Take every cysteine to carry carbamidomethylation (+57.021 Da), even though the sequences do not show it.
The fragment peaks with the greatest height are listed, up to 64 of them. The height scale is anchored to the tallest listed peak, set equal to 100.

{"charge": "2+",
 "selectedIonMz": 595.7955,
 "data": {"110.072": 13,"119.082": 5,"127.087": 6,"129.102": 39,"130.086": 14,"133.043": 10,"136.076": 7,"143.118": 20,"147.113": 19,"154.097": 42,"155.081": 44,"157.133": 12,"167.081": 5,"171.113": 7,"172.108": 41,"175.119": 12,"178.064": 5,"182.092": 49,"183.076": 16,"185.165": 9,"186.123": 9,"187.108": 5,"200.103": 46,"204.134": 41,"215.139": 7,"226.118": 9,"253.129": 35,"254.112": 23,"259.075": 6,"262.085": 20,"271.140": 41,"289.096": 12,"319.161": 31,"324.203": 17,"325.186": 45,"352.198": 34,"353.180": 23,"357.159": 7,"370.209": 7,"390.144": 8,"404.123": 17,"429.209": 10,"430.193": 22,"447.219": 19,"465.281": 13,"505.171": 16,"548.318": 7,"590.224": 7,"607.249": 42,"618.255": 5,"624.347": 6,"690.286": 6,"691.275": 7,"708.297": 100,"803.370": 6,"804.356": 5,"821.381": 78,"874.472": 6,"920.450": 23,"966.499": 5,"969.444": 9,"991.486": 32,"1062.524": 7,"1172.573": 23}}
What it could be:
- QAAVITCQDGK, 99%
Modifications: only the fixed ones
Formula: C48H83N15O18S
Precursor mass error: +0.3 ppm
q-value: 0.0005
What each peak is:
129.102,y1-H2O
130.086,y1-NH3
133.043,immonium C(cam)
143.118,AV-CO internal
147.113,y1
171.113,AV internal
172.108,a2
182.092,b2-H2O
183.076,b2-NH3
186.123,y2-H2O
187.108,y2-NH3
200.103,b2
204.134,y2
215.139,IT internal
253.129,b3-H2O
254.112,b3-NH3
262.085,TC internal
271.140,b3
289.096,CQ internal
319.161,y3
352.198,b4-H2O
353.180,b4-NH3
370.209,b4
390.144,TCQ internal
404.123,CQD internal
429.209,y4-H2O
430.193,y4-NH3
447.219,y4
465.281,b5-H2O
505.171,TCQD internal
590.224,y5-NH3
607.249,y5
690.286,y6-H2O
691.275,y6-NH3
708.297,y6
803.370,y7-H2O
804.356,y7-NH3
821.381,y7
920.450,y8
969.444,b9-H2O
991.486,y9
1062.524,y10

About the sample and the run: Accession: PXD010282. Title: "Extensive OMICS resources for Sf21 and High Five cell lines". Species in the dataset: Spodoptera frugiperda and Trichoplusia ni. Digestion was done with trypsin. Charge deconvolution was applied to those fragments whose charge was readable.